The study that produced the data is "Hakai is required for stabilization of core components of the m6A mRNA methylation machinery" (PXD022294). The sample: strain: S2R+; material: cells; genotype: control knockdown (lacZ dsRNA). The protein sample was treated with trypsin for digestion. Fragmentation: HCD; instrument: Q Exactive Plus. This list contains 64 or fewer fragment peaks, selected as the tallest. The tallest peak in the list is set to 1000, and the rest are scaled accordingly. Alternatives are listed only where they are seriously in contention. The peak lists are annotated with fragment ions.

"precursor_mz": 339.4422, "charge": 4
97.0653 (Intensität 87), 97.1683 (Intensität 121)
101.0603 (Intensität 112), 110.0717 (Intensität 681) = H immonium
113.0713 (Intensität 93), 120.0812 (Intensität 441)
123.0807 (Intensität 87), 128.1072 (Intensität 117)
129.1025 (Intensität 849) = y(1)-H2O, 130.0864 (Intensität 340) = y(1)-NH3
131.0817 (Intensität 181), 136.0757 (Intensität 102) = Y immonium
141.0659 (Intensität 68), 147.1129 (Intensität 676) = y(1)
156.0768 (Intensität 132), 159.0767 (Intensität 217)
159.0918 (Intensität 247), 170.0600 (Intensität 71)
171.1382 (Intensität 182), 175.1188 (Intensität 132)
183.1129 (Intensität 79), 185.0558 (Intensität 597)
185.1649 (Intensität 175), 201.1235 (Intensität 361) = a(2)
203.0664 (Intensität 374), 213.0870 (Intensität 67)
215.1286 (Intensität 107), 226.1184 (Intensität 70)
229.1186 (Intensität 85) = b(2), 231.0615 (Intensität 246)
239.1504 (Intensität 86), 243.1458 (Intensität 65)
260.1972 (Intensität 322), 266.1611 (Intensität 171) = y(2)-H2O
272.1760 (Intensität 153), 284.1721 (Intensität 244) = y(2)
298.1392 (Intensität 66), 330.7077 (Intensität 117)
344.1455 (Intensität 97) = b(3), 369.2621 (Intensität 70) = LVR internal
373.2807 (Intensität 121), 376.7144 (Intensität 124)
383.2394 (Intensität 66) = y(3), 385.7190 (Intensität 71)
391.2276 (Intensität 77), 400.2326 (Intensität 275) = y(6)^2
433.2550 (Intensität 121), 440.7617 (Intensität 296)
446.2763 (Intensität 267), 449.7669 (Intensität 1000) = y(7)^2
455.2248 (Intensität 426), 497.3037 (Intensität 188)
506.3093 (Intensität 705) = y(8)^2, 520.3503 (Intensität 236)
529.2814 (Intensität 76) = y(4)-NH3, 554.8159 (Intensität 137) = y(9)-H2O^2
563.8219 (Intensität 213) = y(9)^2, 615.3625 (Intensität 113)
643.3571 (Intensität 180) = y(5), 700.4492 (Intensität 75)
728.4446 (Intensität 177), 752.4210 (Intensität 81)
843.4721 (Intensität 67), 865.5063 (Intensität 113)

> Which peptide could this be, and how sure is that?
LDDLVRPYVHK, confident

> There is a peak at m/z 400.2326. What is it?
Assignment for m/z 400.2326: y(6)^2, i.e. the last 6 residues (RPYVHK), charge 2+.